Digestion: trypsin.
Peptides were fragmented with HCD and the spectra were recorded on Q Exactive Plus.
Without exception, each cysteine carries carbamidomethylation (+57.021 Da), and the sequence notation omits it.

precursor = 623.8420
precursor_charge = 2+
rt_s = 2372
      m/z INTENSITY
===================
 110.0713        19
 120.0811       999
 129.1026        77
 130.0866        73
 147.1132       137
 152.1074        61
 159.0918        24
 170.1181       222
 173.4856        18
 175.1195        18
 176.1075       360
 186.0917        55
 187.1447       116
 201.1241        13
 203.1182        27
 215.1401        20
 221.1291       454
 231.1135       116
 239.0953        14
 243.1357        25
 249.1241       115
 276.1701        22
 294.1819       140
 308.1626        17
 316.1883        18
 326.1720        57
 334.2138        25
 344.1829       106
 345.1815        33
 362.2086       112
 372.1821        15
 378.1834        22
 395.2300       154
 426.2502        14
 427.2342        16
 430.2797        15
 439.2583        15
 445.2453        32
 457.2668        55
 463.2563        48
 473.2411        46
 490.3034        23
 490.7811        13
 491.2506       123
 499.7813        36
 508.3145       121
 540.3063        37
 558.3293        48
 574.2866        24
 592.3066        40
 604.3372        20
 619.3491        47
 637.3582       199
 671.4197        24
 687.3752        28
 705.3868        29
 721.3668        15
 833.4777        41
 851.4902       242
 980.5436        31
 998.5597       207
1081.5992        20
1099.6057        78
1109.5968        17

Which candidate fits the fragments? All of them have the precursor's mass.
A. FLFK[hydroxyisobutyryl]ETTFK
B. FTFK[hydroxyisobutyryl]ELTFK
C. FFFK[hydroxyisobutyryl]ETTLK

The answer is FTFK[hydroxyisobutyryl]ELTFK, option B. A count of matched b and y ions gives 4 for A, 11 for B and 2 for C.

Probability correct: 90%
Ions assigned:
m/z 147.11: y1
m/z 294.18: y2
m/z 395.23: y3
m/z 508.31: y4
m/z 637.36: y5
m/z 851.49: y6
m/z 426.25: y6++
m/z 998.56: y7
m/z 499.78: y7++
m/z 1099.61: y8
m/z 249.12: b2
m/z 129.10: y1-H2O
m/z 130.09: y1-NH3
m/z 276.17: y2-H2O
m/z 490.30: y4-H2O
m/z 619.35: y5-H2O
m/z 833.48: y6-H2O
m/z 980.54: y7-H2O
m/z 490.78: y7-H2O++
m/z 1081.60: y8-H2O
m/z 231.11: b2-H2O
m/z 378.18: b3-H2O
m/z 221.13: a2
m/z 187.14: internal LT-CO
m/z 215.14: internal LT
m/z 243.14: internal EL
m/z 316.19: internal K[hydroxyisobutyryl]E-CO
m/z 326.17: internal K[hydroxyisobutyryl]E-H2O
m/z 334.21: internal FK[hydroxyisobutyryl]-CO
m/z 344.18: internal K[hydroxyisobutyryl]E
m/z 362.21: internal FK[hydroxyisobutyryl]
m/z 439.26: internal K[hydroxyisobutyryl]EL-H2O
m/z 445.25: internal TFK[hydroxyisobutyryl]-H2O
m/z 457.27: internal K[hydroxyisobutyryl]EL
m/z 463.26: internal TFK[hydroxyisobutyryl]
m/z 473.24: internal FK[hydroxyisobutyryl]E-H2O
m/z 491.25: internal FK[hydroxyisobutyryl]E
m/z 604.34: internal FK[hydroxyisobutyryl]EL
m/z 120.08: imm F